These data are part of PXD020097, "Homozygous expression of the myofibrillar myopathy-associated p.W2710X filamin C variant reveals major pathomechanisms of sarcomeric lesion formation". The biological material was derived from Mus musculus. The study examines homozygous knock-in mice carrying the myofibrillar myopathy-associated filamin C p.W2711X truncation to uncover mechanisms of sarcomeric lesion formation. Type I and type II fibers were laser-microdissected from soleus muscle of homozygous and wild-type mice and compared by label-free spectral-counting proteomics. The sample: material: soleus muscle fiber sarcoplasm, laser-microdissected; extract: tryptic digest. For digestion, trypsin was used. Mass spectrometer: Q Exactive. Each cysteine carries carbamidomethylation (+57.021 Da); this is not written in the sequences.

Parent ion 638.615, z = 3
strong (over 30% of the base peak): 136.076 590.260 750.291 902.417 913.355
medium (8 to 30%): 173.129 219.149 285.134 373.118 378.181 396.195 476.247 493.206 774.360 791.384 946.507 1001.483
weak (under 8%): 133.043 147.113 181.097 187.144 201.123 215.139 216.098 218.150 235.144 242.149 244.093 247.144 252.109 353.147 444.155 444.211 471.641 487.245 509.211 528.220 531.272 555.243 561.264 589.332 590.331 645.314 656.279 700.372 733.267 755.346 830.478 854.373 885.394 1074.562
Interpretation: FVFHNEQVYCPDCAK
Est. probability: 99%
Modified residues: only the fixed ones
Theoretical neutral mass: 1912.8236 Da
Explained intensity: 75%
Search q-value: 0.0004
Organism: Mus musculus
Residues the ladder does not order: F1-V2, F3-H4
Assignments:
147.11 → y1
218.15 → y2
378.18 → y3
493.21 → y4
590.26 → y5
750.29 → y6
913.36 → y7
247.14 → b2
531.27 → b4
645.31 → b5
774.36 → b6
902.42 → b7
1001.48 → b8
201.12 → y2-17
733.27 → y6-17
885.39 → b7-17
219.15 → a2
216.10 → NE-28 internal
244.09 → NE internal
252.11 → HN internal
285.13 → FH internal
373.12 → CPD internal
444.16 → PDCA internal
509.21 → HNEQ internal
528.22 → FHNE internal
133.04 → C(cam) immonium
136.08 → Y immonium